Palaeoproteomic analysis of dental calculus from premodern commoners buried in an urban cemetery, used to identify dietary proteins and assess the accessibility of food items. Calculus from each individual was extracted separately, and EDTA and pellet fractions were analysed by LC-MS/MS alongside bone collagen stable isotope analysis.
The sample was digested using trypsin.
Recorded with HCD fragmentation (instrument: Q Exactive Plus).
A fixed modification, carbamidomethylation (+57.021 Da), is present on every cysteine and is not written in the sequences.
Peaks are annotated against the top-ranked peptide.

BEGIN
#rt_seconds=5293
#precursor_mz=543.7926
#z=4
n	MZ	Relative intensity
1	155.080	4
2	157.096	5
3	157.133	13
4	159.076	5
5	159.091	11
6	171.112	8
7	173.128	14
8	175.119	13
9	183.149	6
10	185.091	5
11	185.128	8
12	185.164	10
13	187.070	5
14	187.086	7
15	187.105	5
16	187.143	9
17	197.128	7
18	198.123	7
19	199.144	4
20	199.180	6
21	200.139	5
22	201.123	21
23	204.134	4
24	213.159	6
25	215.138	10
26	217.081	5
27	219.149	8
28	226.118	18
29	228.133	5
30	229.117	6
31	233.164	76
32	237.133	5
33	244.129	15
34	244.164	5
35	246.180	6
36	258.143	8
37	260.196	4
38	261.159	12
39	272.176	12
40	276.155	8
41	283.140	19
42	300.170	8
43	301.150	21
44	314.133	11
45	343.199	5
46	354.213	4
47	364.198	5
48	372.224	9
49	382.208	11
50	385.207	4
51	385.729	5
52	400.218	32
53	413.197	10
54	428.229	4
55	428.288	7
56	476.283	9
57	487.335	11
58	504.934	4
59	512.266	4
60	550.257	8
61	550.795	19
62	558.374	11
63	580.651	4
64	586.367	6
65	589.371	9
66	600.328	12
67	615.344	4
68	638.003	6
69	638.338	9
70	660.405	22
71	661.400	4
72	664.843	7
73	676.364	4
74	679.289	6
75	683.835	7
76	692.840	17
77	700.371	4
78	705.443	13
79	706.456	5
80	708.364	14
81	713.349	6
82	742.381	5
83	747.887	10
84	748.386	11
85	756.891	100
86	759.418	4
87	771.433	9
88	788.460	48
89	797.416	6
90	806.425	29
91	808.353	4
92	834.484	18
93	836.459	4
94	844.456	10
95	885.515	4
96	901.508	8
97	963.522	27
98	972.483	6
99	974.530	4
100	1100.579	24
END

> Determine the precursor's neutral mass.
Multiplying (m/z − 1.00728) by 4 gives a neutral mass of 2171.141 Da.

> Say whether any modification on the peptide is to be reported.
None.

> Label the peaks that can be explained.
200.139 (y3-NH3^2+); 233.164 (a2); 261.159 (b2); 300.170 (b3-H2O); 301.150 (GDK internal); 314.133 (PSE internal); 343.199 (DKV internal); 400.218 (GDKV internal); 487.335 (y4); 504.934 (y13^3+); 550.257 (PSEVH internal); 550.795 (y9^2+); 558.374 (y5); 580.651 (y15^3+); 600.328 (y10^2+); 638.003 (y17^3+); 638.338 (y17^3+ iso1); 664.843 (y11^2+); 705.443 (y6); 708.364 (y12^2+); 747.887 (y13-H2O^2+); 748.386 (y13-NH3^2+); 756.891 (y13^2+); 797.416 (y14-H2O^2+); 806.425 (y14^2+); 834.484 (y7); 844.456 (b8); 963.522 (y8); 1100.579 (y9)

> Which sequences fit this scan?
* FLGDKVPSEVHEEFAALRK	0.99
Further peaks fit a co-eluting peptide: LWQAITLSR [z=2] - 175.119 (y1); 428.229 (b3); 476.283 (y4); 660.405 (y6); 788.460 (y7)